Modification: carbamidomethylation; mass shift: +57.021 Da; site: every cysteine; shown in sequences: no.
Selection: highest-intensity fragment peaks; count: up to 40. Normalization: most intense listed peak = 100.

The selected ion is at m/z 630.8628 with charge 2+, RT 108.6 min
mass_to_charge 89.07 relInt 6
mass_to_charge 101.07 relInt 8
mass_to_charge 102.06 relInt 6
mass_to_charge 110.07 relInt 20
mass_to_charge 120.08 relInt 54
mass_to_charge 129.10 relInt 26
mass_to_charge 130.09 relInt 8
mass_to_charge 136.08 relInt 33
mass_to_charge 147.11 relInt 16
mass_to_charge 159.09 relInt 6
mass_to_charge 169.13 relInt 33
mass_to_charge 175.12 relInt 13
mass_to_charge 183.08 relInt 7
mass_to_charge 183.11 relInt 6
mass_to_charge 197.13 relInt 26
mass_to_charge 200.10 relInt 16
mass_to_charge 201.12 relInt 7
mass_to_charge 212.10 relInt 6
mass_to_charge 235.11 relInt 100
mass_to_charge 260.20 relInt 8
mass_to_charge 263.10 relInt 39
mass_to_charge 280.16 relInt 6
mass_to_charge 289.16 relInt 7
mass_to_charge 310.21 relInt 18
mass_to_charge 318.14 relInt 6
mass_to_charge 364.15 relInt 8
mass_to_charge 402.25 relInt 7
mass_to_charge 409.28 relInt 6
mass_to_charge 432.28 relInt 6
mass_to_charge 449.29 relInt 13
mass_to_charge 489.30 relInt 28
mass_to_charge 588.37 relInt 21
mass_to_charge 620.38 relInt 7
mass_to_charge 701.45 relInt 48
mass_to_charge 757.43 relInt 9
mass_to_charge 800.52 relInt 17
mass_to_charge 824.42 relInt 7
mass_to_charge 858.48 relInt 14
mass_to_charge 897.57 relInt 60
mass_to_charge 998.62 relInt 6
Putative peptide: DFTPVLVGTALK
Est. probability: 99%
Next best: -
PTMs: none; Formula: C59H97N13O17; Calculated monoisotopic mass: 1259.7125 Da; Cleavages seen: 9 of 11; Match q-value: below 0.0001; Protein match: FusA (MEDL_26918, A0A8S3RVW7); Protein positions: 310-321; Organism: Mytilus edulis; Residues whose order the peaks leave open: D1-F2, T9-A10
Assignments:
mass_to_charge 89.07 relInt 6 id unassigned
mass_to_charge 101.07 relInt 8 id unassigned
mass_to_charge 102.06 relInt 6 id unassigned
mass_to_charge 110.07 relInt 20 id unassigned
mass_to_charge 120.08 relInt 54 id Imm-F
mass_to_charge 129.10 relInt 26 id y_1-H2O
mass_to_charge 130.09 relInt 8 id y_1-NH3
mass_to_charge 136.08 relInt 33 id unassigned
mass_to_charge 147.11 relInt 16 id y_1
mass_to_charge 159.09 relInt 6 id unassigned
mass_to_charge 169.13 relInt 33 id int(PV-CO)
mass_to_charge 175.12 relInt 13 id unassigned
mass_to_charge 183.08 relInt 7 id unassigned
mass_to_charge 183.11 relInt 6 id unassigned
mass_to_charge 197.13 relInt 26 id int(PV)
mass_to_charge 200.10 relInt 16 id unassigned
mass_to_charge 201.12 relInt 7 id unassigned
mass_to_charge 212.10 relInt 6 id unassigned
mass_to_charge 235.11 relInt 100 id a_2
mass_to_charge 260.20 relInt 8 id y_2
mass_to_charge 263.10 relInt 39 id b_2
mass_to_charge 280.16 relInt 6 id unassigned
mass_to_charge 289.16 relInt 7 id unassigned
mass_to_charge 310.21 relInt 18 id int(PVL)
mass_to_charge 318.14 relInt 6 id unassigned
mass_to_charge 364.15 relInt 8 id b_3
mass_to_charge 402.25 relInt 7 id unassigned
mass_to_charge 409.28 relInt 6 id int(PVLV)
mass_to_charge 432.28 relInt 6 id y_4
mass_to_charge 449.29 relInt 13 id y_9^2+
mass_to_charge 489.30 relInt 28 id y_5
mass_to_charge 588.37 relInt 21 id y_6
mass_to_charge 620.38 relInt 7 id unassigned
mass_to_charge 701.45 relInt 48 id y_7
mass_to_charge 757.43 relInt 9 id unassigned
mass_to_charge 800.52 relInt 17 id y_8
mass_to_charge 824.42 relInt 7 id unassigned
mass_to_charge 858.48 relInt 14 id unassigned
mass_to_charge 897.57 relInt 60 id y_9
mass_to_charge 998.62 relInt 6 id y_10

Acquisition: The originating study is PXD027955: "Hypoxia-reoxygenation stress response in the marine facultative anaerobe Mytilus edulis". Biological source: Mytilus edulis. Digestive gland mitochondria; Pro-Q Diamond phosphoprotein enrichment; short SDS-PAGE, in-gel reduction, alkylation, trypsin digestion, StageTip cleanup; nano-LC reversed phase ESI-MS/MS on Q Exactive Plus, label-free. Experimental condition: material: digestive gland mitochondria; extract: phosphoprotein enrichment; treatment: hypoxia-reoxygenation (10 min anoxia, 15 min reoxygenation). The proteins were cleaved with trypsin.